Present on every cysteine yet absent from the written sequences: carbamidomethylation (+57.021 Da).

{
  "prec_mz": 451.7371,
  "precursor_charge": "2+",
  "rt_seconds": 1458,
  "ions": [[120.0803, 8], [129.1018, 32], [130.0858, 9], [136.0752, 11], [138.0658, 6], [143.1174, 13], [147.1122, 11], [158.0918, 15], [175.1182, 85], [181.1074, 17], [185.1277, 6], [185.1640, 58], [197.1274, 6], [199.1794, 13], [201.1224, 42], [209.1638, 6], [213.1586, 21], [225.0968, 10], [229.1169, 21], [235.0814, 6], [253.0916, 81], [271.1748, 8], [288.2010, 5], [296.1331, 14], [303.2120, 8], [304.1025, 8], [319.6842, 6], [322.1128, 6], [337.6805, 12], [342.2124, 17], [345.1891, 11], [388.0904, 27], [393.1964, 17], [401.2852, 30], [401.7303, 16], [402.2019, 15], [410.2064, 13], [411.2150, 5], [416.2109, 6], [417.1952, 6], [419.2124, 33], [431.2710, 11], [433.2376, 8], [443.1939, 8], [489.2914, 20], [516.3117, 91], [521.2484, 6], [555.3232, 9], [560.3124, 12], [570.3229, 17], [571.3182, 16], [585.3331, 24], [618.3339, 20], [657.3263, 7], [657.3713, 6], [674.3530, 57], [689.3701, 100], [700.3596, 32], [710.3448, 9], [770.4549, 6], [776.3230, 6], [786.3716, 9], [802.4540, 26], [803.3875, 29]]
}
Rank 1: VENEQKR [99%]
Molecular formula: C36H63N13O14
Calculated monoisotopic mass: 901.4617 Da
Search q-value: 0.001
Precursor neutral mass: 901.460 Da
Order not fixed by the main ion series: none
Interpreted peaks: y1-NH3 = 158.0918 | y1 = 175.1182 | a2 = 201.1224 | b2 = 229.1169 | y2 = 303.2120 | y5 2+ = 337.6805 | y6-H2O 2+ = 393.1964 | y6 2+ = 402.2019 | y3 = 431.2710 | y4 = 560.3124 | y5-NH3 = 657.3263 | y5 = 674.3530 | b6-H2O = 710.3448 | y6-NH3 = 786.3716

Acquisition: Sample origin: Mus musculus. Sample details: strain: C57BL/6J; material: quadriceps muscle; extract: multiplexed kinase inhibitor bead enrichment. Proteins were proteolysed with trypsin. Tandem mass spectra were obtained on Q Exactive HF by means of HCD fragmentation.